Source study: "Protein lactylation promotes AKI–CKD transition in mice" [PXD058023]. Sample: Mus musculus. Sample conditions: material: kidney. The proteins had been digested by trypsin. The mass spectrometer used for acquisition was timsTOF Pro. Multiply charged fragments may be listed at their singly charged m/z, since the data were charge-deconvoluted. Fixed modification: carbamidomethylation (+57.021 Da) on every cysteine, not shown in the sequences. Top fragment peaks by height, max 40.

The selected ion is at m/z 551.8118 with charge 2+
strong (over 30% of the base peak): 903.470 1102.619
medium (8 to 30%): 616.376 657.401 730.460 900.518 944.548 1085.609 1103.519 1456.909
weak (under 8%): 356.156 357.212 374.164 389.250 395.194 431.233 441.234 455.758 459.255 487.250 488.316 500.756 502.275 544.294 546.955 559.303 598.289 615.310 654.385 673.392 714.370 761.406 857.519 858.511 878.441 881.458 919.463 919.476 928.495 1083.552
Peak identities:
1102.62  precursor
616.38  y4
944.55  y7
714.37  b7
857.52  y6
488.32  y3
928.50  b8
487.25  b5
389.25  y2
455.76  b8-18^2
615.31  b6
374.16  b4
598.29  b6-17
459.26  a5
356.16  b4-18
Interpretation: SASQIQVK[hydroxyisobutyryl]R
Reliability: strong, 90%
Modifications: hydroxyisobutyrylation on K8 | Explained intensity: 51% | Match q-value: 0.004 | Protein match: Spectrin alpha chain, non-erythrocytic 1 (Sptan1, P16546) | Location: 328-336 | Measured neutral mass: 1101.609 Da | Cleavage: one end was not made by the enzyme | Residues whose order the peaks leave open: S1-A2